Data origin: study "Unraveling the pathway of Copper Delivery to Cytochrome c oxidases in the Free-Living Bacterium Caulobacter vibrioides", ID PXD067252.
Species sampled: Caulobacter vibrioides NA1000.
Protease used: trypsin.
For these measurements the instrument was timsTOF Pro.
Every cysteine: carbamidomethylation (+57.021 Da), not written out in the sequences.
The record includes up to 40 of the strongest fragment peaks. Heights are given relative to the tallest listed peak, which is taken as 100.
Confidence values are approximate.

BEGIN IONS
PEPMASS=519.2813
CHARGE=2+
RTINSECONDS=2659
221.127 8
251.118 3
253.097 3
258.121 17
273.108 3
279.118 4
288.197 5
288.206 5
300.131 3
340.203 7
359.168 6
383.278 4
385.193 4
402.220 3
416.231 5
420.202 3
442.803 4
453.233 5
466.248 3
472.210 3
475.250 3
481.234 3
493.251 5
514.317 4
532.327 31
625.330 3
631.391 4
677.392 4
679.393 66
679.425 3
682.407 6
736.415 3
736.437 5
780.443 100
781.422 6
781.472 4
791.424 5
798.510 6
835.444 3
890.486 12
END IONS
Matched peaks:
| m/z | ion |
|---|---|
| 288.21 | y2 |
| 532.33 | y4 |
| 679.39 | y5 |
| 340.20 | y5^2 |
| 780.44 | y6 |
| 258.12 | b2 |
| 359.17 | b3 |
| 383.28 | y3-H2O |
| 514.32 | y4-H2O |
| 475.25 | y7-NH3^2 |
| 279.12 | internal FM |
Proposed peptide: AWTFMILR
Reliability: 98%
PTMs: none
Elemental formula: C50H76N12O10S
Error: -4.6 ppm
Intensity explained: 66%
Bond coverage: 4 of 7
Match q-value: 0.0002